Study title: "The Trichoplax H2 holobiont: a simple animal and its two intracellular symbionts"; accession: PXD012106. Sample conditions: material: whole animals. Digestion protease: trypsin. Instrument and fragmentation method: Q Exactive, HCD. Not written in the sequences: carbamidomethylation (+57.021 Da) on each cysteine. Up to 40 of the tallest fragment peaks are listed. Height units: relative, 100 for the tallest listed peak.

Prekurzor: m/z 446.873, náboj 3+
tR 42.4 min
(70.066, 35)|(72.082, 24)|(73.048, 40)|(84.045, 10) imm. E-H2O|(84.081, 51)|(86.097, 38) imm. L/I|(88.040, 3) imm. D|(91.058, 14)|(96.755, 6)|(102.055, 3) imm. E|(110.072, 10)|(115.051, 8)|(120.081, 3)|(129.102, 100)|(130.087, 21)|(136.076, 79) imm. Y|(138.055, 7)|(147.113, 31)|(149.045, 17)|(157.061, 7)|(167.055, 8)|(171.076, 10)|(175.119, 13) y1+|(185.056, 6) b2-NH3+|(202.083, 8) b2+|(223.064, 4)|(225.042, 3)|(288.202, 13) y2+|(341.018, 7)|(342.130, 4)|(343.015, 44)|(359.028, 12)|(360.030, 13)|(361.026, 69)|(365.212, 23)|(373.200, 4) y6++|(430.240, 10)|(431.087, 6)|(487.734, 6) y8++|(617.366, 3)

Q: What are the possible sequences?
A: SNYNDRGDEIR
ID confidence: high, 99%

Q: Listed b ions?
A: b2.

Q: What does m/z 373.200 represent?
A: The annotation at m/z 373.200 is y6++, which stands for the last 6 residues (RGDEIR), charge 2+.

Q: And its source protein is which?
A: 60S ribosomal protein L7a (TRIADDRAFT_37190, B3RP05, Trichoplax adhaerens), residues 223 to 233.